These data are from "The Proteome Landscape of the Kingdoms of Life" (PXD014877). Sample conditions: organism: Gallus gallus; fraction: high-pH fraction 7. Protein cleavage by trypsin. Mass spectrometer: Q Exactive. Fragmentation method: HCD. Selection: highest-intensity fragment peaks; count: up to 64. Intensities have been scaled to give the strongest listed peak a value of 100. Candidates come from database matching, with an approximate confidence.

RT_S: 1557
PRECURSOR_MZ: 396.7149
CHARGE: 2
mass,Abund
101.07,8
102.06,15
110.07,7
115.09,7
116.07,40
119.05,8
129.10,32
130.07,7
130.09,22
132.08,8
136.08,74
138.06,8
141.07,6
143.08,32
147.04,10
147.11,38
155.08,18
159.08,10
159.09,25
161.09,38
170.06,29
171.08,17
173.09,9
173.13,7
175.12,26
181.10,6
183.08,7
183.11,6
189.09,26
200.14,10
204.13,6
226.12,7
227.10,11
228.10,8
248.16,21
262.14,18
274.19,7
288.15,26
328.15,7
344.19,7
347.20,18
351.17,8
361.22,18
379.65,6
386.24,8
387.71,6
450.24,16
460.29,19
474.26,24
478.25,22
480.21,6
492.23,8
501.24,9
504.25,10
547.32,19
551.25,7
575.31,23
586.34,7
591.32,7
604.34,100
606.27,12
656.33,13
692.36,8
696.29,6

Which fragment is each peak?
mz,ion
175.12,y1
274.19,y2
361.22,y3
460.29,y4
547.32,y5
604.34,y6
189.09,b2
344.19,y3-NH3
586.34,y6-H2O
171.08,b2-H2O
228.10,b3-H2O
161.09,a2
387.71,precursor-H2O 2+

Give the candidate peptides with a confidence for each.
STGSVSVR
Certainty: 99%

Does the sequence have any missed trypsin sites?
No.

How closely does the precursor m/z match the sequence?
The calculated value is m/z 396.7141, and the resulting error is +1.9 ppm.

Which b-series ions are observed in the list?
b2.